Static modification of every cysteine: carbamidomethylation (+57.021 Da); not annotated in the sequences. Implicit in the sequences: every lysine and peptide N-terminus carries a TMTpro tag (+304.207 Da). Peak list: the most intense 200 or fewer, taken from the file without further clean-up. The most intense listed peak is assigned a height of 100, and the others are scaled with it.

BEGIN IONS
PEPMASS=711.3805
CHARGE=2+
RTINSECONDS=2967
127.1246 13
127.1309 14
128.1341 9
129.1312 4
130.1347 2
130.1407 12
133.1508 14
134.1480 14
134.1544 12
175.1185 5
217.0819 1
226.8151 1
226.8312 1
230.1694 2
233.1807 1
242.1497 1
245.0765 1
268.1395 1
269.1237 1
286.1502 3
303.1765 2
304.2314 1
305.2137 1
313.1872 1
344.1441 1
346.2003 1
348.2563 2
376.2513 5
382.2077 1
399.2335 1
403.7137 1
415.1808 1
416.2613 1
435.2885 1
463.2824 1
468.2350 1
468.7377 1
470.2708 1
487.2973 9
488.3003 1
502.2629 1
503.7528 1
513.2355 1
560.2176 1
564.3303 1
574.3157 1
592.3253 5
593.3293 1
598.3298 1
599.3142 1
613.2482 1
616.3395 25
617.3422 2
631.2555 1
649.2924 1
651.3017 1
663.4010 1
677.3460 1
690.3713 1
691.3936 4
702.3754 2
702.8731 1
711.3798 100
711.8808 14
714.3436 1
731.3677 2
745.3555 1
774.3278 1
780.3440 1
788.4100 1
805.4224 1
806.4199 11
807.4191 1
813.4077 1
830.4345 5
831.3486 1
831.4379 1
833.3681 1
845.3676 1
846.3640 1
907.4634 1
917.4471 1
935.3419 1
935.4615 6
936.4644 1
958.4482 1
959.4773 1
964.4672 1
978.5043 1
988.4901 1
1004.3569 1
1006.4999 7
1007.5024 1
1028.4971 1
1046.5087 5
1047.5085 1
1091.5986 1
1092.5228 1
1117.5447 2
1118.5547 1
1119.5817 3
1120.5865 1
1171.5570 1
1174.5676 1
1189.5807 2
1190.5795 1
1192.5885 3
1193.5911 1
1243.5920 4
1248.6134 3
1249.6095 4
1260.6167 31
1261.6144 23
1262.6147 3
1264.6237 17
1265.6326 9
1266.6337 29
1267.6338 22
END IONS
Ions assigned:
y1 +R: 175.1185
y2 +Q: 303.1765
y3 +L: 416.2613
y4 +A: 487.2973
y5 +E: 616.3395
y6 +D: 731.3677
y7 +V: 830.4345
y8 +E: 959.4773
y9 +S: 1046.5087
b1 +A: 376.2513
b2 +S: 463.2824
b3 +E: 592.3253
b4 +V: 691.3936
b5 +D: 806.4199
b6 +E: 935.4615
b7 +A: 1006.4999
b8 +L: 1119.5817
y2-NH3: 286.1502
y3-NH3: 399.2335
y4-NH3: 470.2708
y5-H2O: 598.3298
y5-NH3: 599.3142
y6-NH3: 714.3436
y7-NH3: 813.4077
y9-H2O: 1028.4971
b3-H2O: 574.3157
b5-H2O: 788.4100
b6-H2O: 917.4471
b7-H2O: 988.4901
a1: 348.2563
a2: 435.2885
a3: 564.3303
a4: 663.4010
a6: 907.4634
a7: 978.5043
precursor-H2O²⁺: 702.3754
precursor²⁺: 711.3798
SE internal: 217.0819
LQ internal: 242.1497
DE internal: 245.0765
ALQ internal: 313.1872
EVD internal: 344.1441
VDEA internal: 415.1808
intact tag: 305.2137
reporter ion: 127.1246
reporter ion: 127.1309
reporter ion: 128.1341
reporter ion: 129.1312
reporter ion: 130.1347
reporter ion: 130.1407
reporter ion: 133.1508
reporter ion: 134.1480
reporter ion: 134.1544
y4 13C: 488.3003
b3 13C: 593.3293
y5 13C: 617.3422
precursor-H2O²⁺ 13C: 702.8731
precursor²⁺ 13C: 711.8808
b5 13C: 807.4191
y7 13C: 831.4379
b6 13C: 936.4644
b7 13C: 1007.5024
y9 13C: 1047.5085
b8 13C: 1120.5865
Hits:
#1 ASEVDEALQR [very high]
PTMs: only the fixed ones
Chemical formula: C53[13C]7H101N15[15N]2O22
Neutral mass: 1420.746 Da

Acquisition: Digestion: trypsin. Measured on Orbitrap Fusion Lumos.